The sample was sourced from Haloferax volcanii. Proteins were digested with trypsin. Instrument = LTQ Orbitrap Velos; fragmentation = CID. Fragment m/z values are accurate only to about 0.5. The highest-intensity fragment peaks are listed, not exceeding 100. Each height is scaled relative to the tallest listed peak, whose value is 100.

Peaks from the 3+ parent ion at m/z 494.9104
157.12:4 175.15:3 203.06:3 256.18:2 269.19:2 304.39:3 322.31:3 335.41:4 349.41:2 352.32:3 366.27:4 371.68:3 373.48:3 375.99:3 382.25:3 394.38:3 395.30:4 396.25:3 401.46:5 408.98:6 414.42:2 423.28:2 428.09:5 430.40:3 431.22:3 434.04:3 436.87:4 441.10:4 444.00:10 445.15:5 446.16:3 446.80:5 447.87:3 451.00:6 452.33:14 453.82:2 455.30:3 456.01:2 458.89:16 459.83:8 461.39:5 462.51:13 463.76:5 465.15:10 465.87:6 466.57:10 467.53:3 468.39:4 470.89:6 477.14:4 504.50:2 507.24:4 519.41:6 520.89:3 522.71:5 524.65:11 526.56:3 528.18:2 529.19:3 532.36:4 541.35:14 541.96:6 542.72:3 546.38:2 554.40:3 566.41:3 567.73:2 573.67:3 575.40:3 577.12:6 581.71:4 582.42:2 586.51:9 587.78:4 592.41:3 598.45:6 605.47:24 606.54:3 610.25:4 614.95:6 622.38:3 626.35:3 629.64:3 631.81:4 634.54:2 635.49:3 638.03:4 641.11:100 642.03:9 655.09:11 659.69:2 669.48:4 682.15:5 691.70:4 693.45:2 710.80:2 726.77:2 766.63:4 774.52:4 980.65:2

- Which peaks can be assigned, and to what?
  b_2 = 203.06, y_9²⁺ = 541.35, y_11²⁺ = 605.47, y_12²⁺ = 641.11, b_13²⁺ or y_5 = 655.09

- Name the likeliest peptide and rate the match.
  TTAGAPELSDDHLR
Assignment confidence: confident, 99%
Competing matches: n/a

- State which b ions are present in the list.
  b2.